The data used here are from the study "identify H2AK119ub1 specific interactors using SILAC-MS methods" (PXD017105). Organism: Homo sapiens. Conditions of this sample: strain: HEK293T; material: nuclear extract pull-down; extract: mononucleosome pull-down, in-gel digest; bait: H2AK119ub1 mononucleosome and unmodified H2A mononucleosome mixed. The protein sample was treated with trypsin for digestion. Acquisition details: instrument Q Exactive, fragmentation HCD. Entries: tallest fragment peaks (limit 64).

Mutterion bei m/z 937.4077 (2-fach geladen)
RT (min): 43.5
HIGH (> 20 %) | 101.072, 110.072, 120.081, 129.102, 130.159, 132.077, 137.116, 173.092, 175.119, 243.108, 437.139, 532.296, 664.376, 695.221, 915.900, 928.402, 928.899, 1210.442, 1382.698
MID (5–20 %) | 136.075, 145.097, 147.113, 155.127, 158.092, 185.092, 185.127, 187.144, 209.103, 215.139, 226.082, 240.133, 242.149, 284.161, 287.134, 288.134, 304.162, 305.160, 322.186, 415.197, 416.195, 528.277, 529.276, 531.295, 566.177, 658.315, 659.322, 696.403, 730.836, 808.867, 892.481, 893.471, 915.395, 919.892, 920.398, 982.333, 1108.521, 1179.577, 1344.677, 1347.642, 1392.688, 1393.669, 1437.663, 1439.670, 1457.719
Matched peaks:
y1 +R 175.119
y2 +F 322.186
y5 +TLQ 664.376
y7 +ID 892.481
y10 +GTE 1179.577
y12 +EE 1437.663
b2 +NQ 243.108
b4 +GD[Cation:Na] 437.139
b5 +E 566.177
b6 +E 695.221
b9 +GTE 982.333
b11 +ID 1210.442
y1-NH3 158.092
y2-NH3 305.160
b2-NH3 226.082
precursor-H2O 2+ 928.402
precursor-NH3 2+ 928.899
internal TL-CO 187.144
internal TL 215.139
internal LQ 242.149
imm(Q) 101.072
imm(F) 120.081
Putative peptide: NQGDEEGTEIDTLQFR with a sodium ion in place of a proton (+21.982 Da); the site is not settled
Match probability: 90%
Species: Homo sapiens